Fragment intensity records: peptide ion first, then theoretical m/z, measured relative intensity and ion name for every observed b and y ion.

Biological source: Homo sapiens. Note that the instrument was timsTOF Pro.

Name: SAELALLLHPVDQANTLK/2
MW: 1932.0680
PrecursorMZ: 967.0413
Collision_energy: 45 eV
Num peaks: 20
260.197 457 y2
288.119 335 b3
361.245 285 y3
401.203 228 b4
472.240 606 b5
475.287 400 y4
546.325 378 y5
585.324 863 b6
674.383 357 y6
698.408 564 b7
789.410 442 y7
811.492 535 b8
888.479 385 y8
948.551 771 b9
985.531 999 y9
1122.590 699 y10
1235.674 342 y11
1259.699 86 b12
1348.758 86 y12
1461.842 71 y13

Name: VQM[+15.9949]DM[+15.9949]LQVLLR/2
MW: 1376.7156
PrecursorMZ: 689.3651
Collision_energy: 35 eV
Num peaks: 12
288.203 999 y2
401.287 820 y3
490.197 262 b4
500.355 595 y4
628.414 738 y5
637.232 606 b5
741.498 535 y6
878.375 131 b7
888.534 357 y7
977.443 178 b8
1003.560 131 y8
1150.596 642 y9

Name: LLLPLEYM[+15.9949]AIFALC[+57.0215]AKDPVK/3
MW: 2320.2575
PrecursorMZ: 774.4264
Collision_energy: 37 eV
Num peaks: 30
227.175 243 b2
340.259 361 b3
343.234 999 y3
409.215 156 y7 2+
437.312 112 b4
458.261 367 y4
465.758 246 y8 2+
501.276 31 y9 2+
550.396 34 b5
574.810 380 y10 2+
586.356 149 y5
631.352 243 y11 2+
657.393 355 y6
666.871 243 y12 2+
679.439 118 b6
740.389 212 y13 2+
817.424 339 y7
821.920 265 y14 2+
886.442 212 y15 2+
930.508 184 y8
932.509 146 b16 2+
942.984 212 y16 2+
991.510 993 y17 2+
1001.545 224 y9
1048.052 308 y18 2+
1104.594 81 y19 2+
1148.613 156 y10
1261.697 34 y11
1332.734 184 y12
1642.833 72 y14

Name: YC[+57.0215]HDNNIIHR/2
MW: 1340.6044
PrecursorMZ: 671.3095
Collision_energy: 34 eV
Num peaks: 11
312.178 646 y2
425.262 623 y3
461.160 705 b3
538.346 705 y4
652.389 999 y5
766.432 540 y6
804.273 306 b6
881.459 623 y7
917.357 118 b7
1018.518 740 y8
1178.548 364 y9

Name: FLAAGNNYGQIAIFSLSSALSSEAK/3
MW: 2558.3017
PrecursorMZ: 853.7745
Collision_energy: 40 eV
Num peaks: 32
261.160 318 b2
332.197 464 b3
347.193 515 y3
353.193 207 y7 2+
403.234 419 b4
434.225 389 y4
460.255 161 b5
521.257 868 y5
574.298 267 b6
613.817 126 y12 2+
634.341 580 y6
670.359 50 y13 2+
688.341 394 b7
705.378 282 y7
792.410 641 y8
826.449 237 y16 2+
851.405 232 b8
854.959 313 y17 2+
879.442 999 y9
908.426 161 b9
992.526 449 y10
993.513 131 y19 2+
1036.485 560 b10
1050.534 222 y20 2+
1079.558 389 y11
1149.569 313 b11
1150.082 318 y23 2+
1220.606 131 b12
1226.626 252 y12
1333.690 187 b13
1339.710 131 y13
1480.758 50 b14